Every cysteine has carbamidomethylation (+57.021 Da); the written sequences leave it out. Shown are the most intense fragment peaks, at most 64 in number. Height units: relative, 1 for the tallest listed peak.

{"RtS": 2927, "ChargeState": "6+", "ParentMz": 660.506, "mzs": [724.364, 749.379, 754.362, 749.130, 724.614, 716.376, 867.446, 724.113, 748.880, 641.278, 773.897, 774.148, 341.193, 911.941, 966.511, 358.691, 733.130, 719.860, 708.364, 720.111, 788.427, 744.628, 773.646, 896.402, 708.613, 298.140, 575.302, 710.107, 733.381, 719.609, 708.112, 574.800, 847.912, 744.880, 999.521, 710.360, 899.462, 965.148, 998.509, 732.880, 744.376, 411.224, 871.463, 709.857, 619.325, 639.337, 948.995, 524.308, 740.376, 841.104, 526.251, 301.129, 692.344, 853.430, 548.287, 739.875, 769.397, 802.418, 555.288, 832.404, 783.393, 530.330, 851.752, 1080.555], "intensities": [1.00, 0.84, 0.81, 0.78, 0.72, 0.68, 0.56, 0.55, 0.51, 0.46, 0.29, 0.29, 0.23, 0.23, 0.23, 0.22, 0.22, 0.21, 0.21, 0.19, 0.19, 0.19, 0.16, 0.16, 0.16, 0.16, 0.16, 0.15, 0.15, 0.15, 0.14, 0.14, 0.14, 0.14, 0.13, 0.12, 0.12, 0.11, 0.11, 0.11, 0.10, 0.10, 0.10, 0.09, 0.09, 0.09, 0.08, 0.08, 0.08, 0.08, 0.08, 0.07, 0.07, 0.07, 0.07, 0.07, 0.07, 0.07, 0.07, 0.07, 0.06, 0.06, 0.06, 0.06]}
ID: LDDPEALLVVGGEEHTDAELLPRPPVVTVM[Oxidation]GHVDHGK
Match probability: 0.90
Modified residues: oxidation on M30
Molecular formula: C173H277N47O57S
Bonds covered: 12 of 36
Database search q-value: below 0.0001
Protein match: Translation initiation factor IF-2 (infB, Q0K9B9)
Species: Cupriavidus necator
Explained peaks: 298.140 (PEA internal), 341.193 (y3), 411.224 (PEAL internal), 524.308 (PEALL internal), 555.288 (y5), 641.278 (b6), 692.344 (y6), 744.880 (y14^2), 754.362 (b7), 832.404 (y8-CH4SO), 841.104 (y23^3), 867.446 (b8), 871.463 (y16^2), 896.402 (y8), 965.148 (y27^3), 966.511 (b9)

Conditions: The origin of the sample is Cupriavidus necator H16. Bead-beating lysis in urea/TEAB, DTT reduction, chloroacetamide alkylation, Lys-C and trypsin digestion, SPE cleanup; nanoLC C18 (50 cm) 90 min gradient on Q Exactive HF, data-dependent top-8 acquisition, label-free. Experimental condition: strain: H16 (DSM 428); genome: GCA_000009285.2; material: whole cells; setting: chemostat steady state; medium: minimal medium, ammonium limitation (fructose carbon source); dilution rate: 0.20 per hour. The proteins were cleaved with trypsin. Fragmentation: HCD; instrument: Q Exactive HF.